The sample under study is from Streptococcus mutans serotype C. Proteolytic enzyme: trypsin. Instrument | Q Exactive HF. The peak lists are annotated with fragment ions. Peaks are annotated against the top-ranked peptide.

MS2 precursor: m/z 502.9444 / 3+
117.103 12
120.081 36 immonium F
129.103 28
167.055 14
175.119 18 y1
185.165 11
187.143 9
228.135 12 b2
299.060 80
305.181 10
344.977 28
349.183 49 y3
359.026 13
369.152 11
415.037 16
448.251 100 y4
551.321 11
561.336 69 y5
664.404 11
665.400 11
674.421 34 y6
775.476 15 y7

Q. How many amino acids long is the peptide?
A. Residues: 13.

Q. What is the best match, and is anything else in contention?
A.
#1 VQFEDITLLVSSR (high, 99%)